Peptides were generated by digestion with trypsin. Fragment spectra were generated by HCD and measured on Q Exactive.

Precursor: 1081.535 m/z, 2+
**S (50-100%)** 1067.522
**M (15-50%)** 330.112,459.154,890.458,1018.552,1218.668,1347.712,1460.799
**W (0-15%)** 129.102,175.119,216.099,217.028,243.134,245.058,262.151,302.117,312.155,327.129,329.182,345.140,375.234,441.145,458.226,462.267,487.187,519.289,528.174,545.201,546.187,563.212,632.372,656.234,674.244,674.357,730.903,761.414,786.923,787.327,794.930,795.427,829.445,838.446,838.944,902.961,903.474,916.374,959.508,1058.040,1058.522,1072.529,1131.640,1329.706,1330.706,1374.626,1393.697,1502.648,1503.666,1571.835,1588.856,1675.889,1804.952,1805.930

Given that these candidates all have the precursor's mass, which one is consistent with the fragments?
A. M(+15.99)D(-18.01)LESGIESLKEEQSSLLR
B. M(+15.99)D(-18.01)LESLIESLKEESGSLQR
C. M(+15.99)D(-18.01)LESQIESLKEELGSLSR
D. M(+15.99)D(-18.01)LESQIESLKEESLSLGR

C, namely M(+15.99)D(-18.01)LESQIESLKEELGSLSR. Totals of matched b and y ions: 10 for A, 10 for B, 23 for C and 20 for D.

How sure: 90%
Labelled peaks: y1 +R 175.119; y2 +S 262.151; y3 +L 375.234; y4 +S 462.267; y5 +G 519.289; y6 +L 632.372; y7 +E 761.414; y8 +E 890.458; y9 +K 1018.552; y10 +L 1131.640; y11 +S 1218.668; y12 +E 1347.712; y12++ 674.357; y13 +I 1460.799; y13++ 730.903; y14 +Q 1588.856; y14++ 794.930; y15 +S 1675.889; y15++ 838.446; y16++ +E 902.961; y17++ +L 959.508; b2 +M(+15.99)D(-18.01) 245.058; b4 +LE 487.187; y12-H2O 1329.706; y14-NH3 1571.835; y15-H2O++ 829.445; prec-H2O++ 1072.529; int(SQ) 216.099; int(LE) 243.134; int(ESQ-H2O) 327.129; int(SQI) 329.182; int(ESQ) 345.140; int(LESQ) 458.226; y14++ iso1 795.427; y15++ iso1 838.944; y12-H2O iso1 1330.706